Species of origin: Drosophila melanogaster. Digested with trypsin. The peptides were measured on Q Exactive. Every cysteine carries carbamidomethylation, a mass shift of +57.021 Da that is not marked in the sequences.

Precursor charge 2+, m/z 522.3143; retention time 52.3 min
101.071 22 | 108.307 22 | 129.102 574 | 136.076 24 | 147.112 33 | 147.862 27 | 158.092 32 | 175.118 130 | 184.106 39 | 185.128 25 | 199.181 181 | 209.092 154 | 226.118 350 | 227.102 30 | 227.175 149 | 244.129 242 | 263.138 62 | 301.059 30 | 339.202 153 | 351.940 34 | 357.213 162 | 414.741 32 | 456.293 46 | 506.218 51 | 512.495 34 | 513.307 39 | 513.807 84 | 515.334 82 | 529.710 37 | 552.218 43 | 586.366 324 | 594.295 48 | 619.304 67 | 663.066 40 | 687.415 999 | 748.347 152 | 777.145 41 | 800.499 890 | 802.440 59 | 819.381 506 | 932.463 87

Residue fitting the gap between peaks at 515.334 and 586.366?
The observed gap, 71.032, agrees with the residue mass of alanine (A), 71.037.

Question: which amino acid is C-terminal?
Arginine, i.e. R.

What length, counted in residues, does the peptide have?
9 residues.

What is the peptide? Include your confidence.
DKLTALNLR, 0.99

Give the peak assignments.
687.415 -> y6 | 800.499 -> y7 | 226.118 -> b2-H2O | 586.366 -> y5 | 244.129 -> b2 | 357.213 -> b3 | 339.202 -> b3-H2O | 175.118 -> y1 | 515.334 -> y4 | 513.307 -> prec-H2O^2+ | 158.092 -> y1-NH3 | 227.102 -> b2-NH3 | 185.128 -> int(AL)

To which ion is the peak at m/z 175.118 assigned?
The peak at m/z 175.118 is y1: the last residue (R), charge 1+.

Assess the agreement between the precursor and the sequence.
The deviation from the calculated m/z of 522.3140 is +0.5 ppm.